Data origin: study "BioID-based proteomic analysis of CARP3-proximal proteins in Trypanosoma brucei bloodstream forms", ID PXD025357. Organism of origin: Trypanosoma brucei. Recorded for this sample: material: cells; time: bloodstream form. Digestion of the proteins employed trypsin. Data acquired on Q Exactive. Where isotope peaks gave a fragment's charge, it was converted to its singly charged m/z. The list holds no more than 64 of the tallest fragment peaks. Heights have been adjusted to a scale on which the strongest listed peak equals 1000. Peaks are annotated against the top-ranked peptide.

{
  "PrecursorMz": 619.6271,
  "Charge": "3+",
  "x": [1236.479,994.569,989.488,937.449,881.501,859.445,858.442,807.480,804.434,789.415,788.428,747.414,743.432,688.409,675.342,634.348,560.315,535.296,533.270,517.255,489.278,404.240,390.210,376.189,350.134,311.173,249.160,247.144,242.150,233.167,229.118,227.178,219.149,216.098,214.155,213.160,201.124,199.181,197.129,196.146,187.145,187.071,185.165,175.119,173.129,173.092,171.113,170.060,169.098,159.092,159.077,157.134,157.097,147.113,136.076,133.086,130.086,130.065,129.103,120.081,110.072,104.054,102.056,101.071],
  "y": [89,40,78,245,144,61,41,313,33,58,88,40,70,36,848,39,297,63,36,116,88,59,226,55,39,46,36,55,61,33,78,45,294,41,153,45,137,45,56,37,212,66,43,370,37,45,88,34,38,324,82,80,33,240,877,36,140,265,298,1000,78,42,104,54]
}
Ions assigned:
- 175.119: y1+ +R
- 390.210: y3+ +SQ
- 489.278: y4+ +V
- 560.315: y5+ +A
- 675.342: y6+ +D
- 788.428: y7+ +I
- 187.071: b2+ +AD
- 350.134: b3+ +Y
- 159.077: a2+
- 171.113: internal AV
- 201.124: internal ID-CO
- 216.098: internal NT
- 229.118: internal ID
- 376.189: internal FID
- 101.071: Imm-Q
- 102.056: Imm-E
- 120.081: Imm-F
- 136.076: Imm-Y
Potential peptides:
* ADYLNTDEFIDAVSQR, very strong
Calculated mass: 1855.8588 Da
Mass error: +0.3 ppm
Cleavages seen: 8 of 15
Order taken from the database: A1-D2, L4-F9, S14-Q15